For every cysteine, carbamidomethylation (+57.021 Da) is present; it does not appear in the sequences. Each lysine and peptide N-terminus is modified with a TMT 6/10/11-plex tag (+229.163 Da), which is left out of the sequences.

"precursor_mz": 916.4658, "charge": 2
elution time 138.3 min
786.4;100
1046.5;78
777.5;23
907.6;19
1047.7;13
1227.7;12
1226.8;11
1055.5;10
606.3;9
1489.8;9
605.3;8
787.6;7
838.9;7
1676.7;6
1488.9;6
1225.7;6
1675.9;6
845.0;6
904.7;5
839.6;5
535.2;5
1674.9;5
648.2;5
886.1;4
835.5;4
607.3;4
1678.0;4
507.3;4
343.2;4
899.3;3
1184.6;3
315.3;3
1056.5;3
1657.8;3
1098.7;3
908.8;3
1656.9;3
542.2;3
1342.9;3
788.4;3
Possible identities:
  TGFLEPGDPFFGYR | 0.90
PTMs: only the fixed ones
Formula: C85[13C]4H123N18[15N]O23
Precursor error: +1.5 ppm
Share of listed intensity explained: 63%
Cleavages seen: 6 of 13
Source protein: RNA ligase (PAPYR_4168, A0ABQ8UKN3)
Taxon: Paratrimastix pyriformis
Order taken from the database: T1-F3, P6-D8, P9-F10, F11-Y13
Fragment ions:
  507.3 a3+
  535.2 b3+
  542.2 y4+
  777.5 b5+
  786.4 y6+
  907.6 precursor-H2O++
  1046.5 b8+
  1047.7 b8+ M+1
  1055.5 y9+
  1056.5 y9+ M+1
  1184.6 y10+
  1657.8 b13+

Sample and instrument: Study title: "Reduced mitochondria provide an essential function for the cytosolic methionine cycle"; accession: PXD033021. The analysed material came from Paratrimastix pyriformis. Experimental condition: material: cells; tmt channels: differential centrifugation subcellular fractions (LOPIT). Protein cleavage by trypsin. These are CID spectra acquired on Orbitrap Fusion. The fragment scans are low resolution (about ±0.5 m/z).